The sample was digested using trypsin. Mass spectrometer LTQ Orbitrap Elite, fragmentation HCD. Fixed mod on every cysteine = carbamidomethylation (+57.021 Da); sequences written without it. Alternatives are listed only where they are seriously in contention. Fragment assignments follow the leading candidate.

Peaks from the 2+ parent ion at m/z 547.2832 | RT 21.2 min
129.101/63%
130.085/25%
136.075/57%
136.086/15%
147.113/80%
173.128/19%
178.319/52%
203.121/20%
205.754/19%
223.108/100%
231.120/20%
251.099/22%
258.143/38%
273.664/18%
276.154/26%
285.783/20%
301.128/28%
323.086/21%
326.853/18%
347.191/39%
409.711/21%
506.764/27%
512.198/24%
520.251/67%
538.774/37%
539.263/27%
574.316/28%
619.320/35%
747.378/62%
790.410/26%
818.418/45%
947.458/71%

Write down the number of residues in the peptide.
Residues: 9.

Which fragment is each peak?
y1 at 147.113, y2 at 276.154, y3 at 347.191, y5 at 574.316, b4 at 520.251, b5 at 619.320, b6 at 747.378, b7 at 818.418, b7++ at 409.711, b8 at 947.458, y1-H2O at 129.101, y1-NH3 at 130.085, y2-H2O at 258.143, prec-NH3++ at 538.774

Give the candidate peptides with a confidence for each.
  RTFDVQAEK | 0.99